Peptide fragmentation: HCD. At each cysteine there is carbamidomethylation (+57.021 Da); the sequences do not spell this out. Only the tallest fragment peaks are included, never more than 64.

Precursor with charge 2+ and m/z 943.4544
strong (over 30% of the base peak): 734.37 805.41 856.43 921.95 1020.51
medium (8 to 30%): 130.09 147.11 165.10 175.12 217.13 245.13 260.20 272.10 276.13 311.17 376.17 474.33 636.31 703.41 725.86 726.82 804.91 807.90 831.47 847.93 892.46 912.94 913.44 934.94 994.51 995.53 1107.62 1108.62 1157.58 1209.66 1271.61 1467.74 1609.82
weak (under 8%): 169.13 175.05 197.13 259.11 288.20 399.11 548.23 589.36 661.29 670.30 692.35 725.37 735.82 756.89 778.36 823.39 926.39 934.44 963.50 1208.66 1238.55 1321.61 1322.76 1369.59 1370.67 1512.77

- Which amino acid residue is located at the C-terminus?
  K (lysine).

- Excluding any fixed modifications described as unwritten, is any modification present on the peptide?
  Yes. Mods: carbamylation on the N-terminus.

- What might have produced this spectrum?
  (carb)-MPFPVNHGASSEDTLLK
How sure: near certain, 99%
Alternative assignments: none

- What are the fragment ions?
  130.09 = y(1)-17, 147.11 = y(1), 169.13 = internal PV-28, 175.05 = b(1), 197.13 = internal PV, 217.13 = internal PF-28, 245.13 = internal PF, 260.20 = y(2), 272.10 = b(2), 311.17 = internal PVN, 474.33 = y(4), 589.36 = y(5), 636.31 = y(12)^2, 692.35 = internal PFPVNH, 725.37 = y(14)-18^2, 725.86 = y(14)-17^2, 734.37 = y(14)^2, 807.90 = y(15)^2, 847.93 = y(16)-17^2, 856.43 = y(16)^2, 892.46 = y(8), 934.44 = precursor-18^2, 934.94 = precursor-17^2, 963.50 = y(9), 1020.51 = y(10), 1157.58 = y(11), 1271.61 = y(12), 1467.74 = y(14)

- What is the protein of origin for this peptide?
  Ubiquitin carboxyl-terminal hydrolase isozyme L1 (UCHL1, P09936), residues 179 to 195.